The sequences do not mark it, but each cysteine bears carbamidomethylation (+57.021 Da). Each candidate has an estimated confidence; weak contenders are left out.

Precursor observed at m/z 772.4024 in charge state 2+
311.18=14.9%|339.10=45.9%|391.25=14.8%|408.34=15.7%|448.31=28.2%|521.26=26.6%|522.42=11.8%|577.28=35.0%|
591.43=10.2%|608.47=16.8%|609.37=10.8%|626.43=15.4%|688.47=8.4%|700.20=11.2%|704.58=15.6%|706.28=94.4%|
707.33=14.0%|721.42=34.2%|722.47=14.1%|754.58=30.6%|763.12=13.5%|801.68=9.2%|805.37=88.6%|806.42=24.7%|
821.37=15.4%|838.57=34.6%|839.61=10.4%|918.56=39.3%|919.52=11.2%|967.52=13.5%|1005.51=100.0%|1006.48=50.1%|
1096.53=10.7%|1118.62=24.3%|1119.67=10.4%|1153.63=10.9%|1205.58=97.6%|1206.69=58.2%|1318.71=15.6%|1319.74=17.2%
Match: [Delta:H(2)C(2)]-QAISLSLVEEGSER (highly likely)
Mods: an acetaldehyde adduct on the N-terminus
Mass error: +0.8 ppm
Bonds covered: 10 of 13
Source protein: Tight junction-associated protein 1 (TJAP1, Q5JTD0)
Measured neutral mass: 1542.790 Da
Annotation: 311.18 [a3]; 339.10 [b3]; 391.25 [y3]; 408.34 [b4-H2O]; 448.31 [y4]; 521.26 [b5-H2O]; 522.42 [b5-H2O 13C]; 577.28 [y5]; 608.47 [b6-H2O]; 626.43 [b6]; 706.28 [y6]; 707.33 [y6 13C]; 721.42 [b7-H2O]; 805.37 [y7]; 806.42 [y7 13C]; 838.57 [b8]; 839.61 [b8 13C]; 918.56 [y8]; 919.52 [y8 13C]; 967.52 [b9]; 1005.51 [y9]; 1006.48 [y9 13C]; 1096.53 [b10]; 1118.62 [y10]; 1119.67 [y10 13C]; 1153.63 [b11]; 1205.58 [y11]; 1206.69 [y11 13C]; 1318.71 [y12]

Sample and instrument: The sample is from Homo sapiens. CHAPS lysis, anti-NRBP1/2 or IgG immunoprecipitation on Protein G Dynabeads, 4–12% Bis-Tris gel, in-gel trypsin digestion; nanoLC C18 on LTQ Orbitrap XL (TOP5) or Orbitrap Elite (TOP25), data-dependent acquisition. Conditions of this sample: strain: MCF-7; material: cells; extract: immunoprecipitate, in-gel trypsin digest. Proteolysis: trypsin. Expect fragment mass errors of up to 0.5 m/z.